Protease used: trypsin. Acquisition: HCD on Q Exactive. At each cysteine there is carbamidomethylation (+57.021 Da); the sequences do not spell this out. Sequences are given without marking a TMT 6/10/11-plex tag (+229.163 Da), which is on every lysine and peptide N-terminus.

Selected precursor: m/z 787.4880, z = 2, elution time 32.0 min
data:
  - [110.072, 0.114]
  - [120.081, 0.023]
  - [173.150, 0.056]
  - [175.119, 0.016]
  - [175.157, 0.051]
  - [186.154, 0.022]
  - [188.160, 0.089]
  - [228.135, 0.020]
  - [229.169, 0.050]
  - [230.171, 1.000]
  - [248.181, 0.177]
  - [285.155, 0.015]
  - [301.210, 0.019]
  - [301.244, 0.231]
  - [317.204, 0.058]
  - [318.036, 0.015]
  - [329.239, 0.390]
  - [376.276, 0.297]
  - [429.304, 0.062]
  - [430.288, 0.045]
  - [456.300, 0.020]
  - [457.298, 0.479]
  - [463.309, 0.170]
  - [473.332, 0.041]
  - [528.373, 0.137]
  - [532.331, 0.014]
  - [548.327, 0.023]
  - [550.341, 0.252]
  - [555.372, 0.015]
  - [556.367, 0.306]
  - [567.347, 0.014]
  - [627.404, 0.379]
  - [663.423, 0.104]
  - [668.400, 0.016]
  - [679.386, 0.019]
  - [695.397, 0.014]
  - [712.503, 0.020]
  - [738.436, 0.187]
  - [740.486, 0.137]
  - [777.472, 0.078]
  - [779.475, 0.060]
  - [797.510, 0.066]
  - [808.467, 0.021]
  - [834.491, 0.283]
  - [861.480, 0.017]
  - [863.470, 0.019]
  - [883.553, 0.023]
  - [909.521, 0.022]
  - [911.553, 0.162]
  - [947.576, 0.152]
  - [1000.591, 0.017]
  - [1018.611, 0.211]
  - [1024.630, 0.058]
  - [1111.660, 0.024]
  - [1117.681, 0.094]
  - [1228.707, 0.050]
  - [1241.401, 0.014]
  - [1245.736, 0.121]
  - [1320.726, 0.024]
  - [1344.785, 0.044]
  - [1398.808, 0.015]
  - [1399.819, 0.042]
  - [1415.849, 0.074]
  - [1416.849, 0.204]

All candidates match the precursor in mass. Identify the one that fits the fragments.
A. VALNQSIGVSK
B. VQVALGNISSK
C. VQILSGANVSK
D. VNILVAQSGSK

Answer: B, VQVALGNISSK.

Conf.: 99%
Marked peaks:
228.135: internal QV
230.171: cleaved tag
285.155: internal LGN
301.244: a(1)
329.239: b(1)
376.276: y(1)
429.304: a(2)
457.298: b(2)
463.309: y(2)
528.373: a(3)
532.331: y(3)-H2O
550.341: y(3)
556.367: b(3)
627.404: b(4)
663.423: y(4)
740.486: b(5)
777.472: y(5)
797.510: b(6)
834.491: y(6)
883.553: a(7)
911.553: b(7)
947.576: y(7)
1018.611: y(8)
1024.630: b(8)
1111.660: b(9)
1117.681: y(9)
1228.707: y(10)-NH3
1245.736: y(10)